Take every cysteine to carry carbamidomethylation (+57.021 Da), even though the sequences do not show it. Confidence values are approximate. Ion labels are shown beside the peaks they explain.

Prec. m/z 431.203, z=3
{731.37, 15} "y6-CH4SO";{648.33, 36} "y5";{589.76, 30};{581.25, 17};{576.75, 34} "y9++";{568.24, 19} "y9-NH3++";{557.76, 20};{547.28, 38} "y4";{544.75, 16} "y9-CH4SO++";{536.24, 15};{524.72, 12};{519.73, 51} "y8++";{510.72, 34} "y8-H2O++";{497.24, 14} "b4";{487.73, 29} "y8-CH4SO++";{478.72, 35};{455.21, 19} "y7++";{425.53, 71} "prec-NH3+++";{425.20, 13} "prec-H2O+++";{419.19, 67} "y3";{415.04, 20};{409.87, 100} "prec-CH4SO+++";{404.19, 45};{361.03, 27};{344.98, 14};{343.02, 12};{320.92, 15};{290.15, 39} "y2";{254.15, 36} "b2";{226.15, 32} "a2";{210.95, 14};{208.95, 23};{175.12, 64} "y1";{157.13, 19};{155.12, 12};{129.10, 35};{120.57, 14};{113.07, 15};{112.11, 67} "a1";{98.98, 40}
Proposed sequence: (+26)-INENM(ox)TKEDR [probable, 85%]
Modified residues: an acetaldehyde adduct on the N-terminus and oxidation on M5
Theoretical neutral mass: 1290.5874 Da
Explained intensity: 65%
Cleavages seen: 9 of 9
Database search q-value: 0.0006
Source protein: Condensin complex subunit capg-1 (capg-1, G5EFJ4)
Protein's organism: Caenorhabditis elegans
Measured neutral mass: 1290.587 Da

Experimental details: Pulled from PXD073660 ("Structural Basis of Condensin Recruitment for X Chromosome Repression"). Source species: Caenorhabditis elegans. Experimental condition: treatment: BS3 cross-linking; dose: 0.5 mM BS3; extract: in-gel trypsin digest of cross-linked bands. Cleaved with trypsin. Run on Orbitrap Ascend.